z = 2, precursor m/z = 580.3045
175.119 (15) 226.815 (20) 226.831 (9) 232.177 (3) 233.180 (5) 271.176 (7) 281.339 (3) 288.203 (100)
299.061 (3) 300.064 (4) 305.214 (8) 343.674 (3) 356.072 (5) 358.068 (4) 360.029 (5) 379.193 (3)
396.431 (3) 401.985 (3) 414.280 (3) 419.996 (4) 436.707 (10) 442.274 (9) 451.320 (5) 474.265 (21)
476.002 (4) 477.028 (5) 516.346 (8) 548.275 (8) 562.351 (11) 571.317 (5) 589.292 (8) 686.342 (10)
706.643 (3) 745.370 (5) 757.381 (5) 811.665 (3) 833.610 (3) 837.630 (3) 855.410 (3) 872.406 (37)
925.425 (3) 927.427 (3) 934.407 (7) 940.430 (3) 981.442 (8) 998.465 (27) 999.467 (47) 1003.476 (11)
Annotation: y2 (288.203); b5 (872.406); y4 (474.265); y1 (175.119); b5(2+) (436.707); b3 (686.342); b1 (442.274); whole tag (305.214); y5 (589.292); y2-17 (271.176); b2 (571.317); b4 (757.381); a1 (414.280); b4(2+) (379.193)
Best match: [TMTpro]-HEDADLR
Match confidence: very strong, 99%
Modifications: a TMTpro tag on the N-terminus; Calculated mass: 1158.5954 Da; Mass error: -0.8 ppm; Matched intensity: 50%; Precursor neutral mass: 1158.594 Da

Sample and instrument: Proteins were cut into peptides with trypsin. Measurements were performed with Orbitrap Fusion Lumos as the instrument.